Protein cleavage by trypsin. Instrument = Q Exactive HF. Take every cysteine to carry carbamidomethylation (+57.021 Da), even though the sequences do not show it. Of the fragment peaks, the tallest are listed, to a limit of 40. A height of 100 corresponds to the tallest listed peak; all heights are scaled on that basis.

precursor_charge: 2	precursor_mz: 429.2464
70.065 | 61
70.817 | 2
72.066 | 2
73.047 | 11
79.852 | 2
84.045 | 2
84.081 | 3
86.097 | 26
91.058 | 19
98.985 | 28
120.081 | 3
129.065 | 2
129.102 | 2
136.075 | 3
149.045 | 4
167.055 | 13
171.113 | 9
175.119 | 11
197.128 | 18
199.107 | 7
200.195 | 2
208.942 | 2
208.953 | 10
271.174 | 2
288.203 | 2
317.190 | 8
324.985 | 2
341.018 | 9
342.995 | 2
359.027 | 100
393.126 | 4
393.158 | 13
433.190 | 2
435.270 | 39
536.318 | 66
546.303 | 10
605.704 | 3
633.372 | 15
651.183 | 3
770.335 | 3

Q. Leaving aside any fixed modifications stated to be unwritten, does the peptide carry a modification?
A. Yes, modified as follows: cyclisation to pyroglutamate on the N-terminus.

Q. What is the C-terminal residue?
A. R = arginine.

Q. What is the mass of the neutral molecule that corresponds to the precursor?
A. Neutral mass = 2 × (m/z − 1.00728) = 856.478 Da.

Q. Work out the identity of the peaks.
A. 175.12 y1; 288.20 y2; 435.27 y3; 536.32 y4; 633.37 y5; 317.19 y5^2; 271.17 y2-NH3; 84.05 a1; 197.13 a2; 171.11 internal-PT-CO; 199.11 internal-PT; 70.07 Imm-P; 86.10 Imm-L/I; 120.08 Imm-F

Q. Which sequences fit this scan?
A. [Gln->pyro-Glu]-QIPTFIR
Confidence: secure, 99%
Next best: n/a

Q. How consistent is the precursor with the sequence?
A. Error -2.8 ppm vs. calculated m/z 429.2476.

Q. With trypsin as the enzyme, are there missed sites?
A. No missed cleavages.